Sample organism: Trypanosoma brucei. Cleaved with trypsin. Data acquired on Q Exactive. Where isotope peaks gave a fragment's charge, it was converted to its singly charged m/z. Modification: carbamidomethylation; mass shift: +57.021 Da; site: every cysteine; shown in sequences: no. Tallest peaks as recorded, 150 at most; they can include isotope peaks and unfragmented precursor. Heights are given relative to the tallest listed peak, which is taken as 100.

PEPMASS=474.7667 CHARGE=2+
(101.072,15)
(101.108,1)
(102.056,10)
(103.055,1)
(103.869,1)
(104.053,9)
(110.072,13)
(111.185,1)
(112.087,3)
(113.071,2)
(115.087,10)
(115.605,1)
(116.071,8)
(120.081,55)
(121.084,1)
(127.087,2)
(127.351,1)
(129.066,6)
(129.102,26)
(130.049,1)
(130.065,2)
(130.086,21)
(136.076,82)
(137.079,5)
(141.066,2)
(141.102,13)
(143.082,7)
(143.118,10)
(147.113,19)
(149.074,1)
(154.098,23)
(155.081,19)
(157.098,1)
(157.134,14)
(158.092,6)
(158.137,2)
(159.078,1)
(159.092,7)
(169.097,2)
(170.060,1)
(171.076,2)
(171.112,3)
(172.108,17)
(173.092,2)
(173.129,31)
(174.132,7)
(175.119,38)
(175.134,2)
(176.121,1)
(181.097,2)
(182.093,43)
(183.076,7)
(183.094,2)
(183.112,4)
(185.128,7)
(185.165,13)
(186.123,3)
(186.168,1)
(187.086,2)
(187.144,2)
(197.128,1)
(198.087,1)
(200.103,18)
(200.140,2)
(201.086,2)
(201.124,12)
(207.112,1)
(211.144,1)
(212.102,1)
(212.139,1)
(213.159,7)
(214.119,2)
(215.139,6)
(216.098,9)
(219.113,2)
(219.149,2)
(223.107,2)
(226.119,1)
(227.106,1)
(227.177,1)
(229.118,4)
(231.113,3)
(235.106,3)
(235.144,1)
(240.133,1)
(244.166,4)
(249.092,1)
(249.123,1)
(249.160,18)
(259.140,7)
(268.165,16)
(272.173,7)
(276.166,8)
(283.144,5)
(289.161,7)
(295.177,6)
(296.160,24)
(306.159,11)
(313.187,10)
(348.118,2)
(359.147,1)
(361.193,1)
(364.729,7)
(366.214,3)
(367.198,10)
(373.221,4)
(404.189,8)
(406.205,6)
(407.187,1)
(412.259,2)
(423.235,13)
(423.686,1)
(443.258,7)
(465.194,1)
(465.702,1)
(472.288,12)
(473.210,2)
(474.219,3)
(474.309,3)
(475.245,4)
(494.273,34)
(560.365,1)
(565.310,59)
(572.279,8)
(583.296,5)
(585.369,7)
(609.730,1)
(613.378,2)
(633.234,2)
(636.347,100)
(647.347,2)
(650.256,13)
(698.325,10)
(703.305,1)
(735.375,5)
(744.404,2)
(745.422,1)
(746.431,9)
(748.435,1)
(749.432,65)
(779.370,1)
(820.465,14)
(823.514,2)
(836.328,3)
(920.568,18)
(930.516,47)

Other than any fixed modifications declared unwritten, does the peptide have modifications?
Nope.

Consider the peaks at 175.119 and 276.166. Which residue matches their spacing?
Taking the difference yields 101.047, in agreement with threonine (T), residue mass 101.048.

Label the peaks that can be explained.
175.119 -> y1 +R, 276.166 -> y2 +T, 423.235 -> y3 +F, 494.273 -> y4 +A, 565.310 -> y5 +A, 636.347 -> y6 +A, 749.432 -> y7 +I, 820.465 -> y8 +A, 200.103 -> b2 +QA, 313.187 -> b3 +I, 158.092 -> y1-NH3, 259.140 -> y2-NH3, 406.205 -> y3-NH3, 182.093 -> b2-H2O, 183.076 -> b2-NH3, 295.177 -> b3-H2O, 296.160 -> b3-NH3, 366.214 -> b4-H2O, 367.198 -> b4-NH3, 101.072 -> a1, 172.108 -> a2, 115.087 -> internal AA-CO, 143.082 -> internal AA, 157.134 -> internal AI-CO, 185.128 -> internal AI, 214.119 -> internal AAA, 219.113 -> internal AF, 231.113 -> internal FT-H2O, 249.123 -> internal FT, 112.087 -> imm. R-NH3, 120.081 -> imm. F, 121.084 -> imm. F isotope, 158.137 -> internal AI-CO isotope, 176.121 -> y1 isotope, 183.094 -> b2-H2O isotope

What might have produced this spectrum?
1. QAIAAAFTR | firm, 99%

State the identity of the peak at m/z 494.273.
Identity of m/z 494.273: y4 - the last 4 residues (AFTR), charge 1+.

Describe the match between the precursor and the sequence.
The expected m/z is 474.7667, making the error 0.0 ppm.

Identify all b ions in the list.
b2 and b3.

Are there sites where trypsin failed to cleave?
It has none.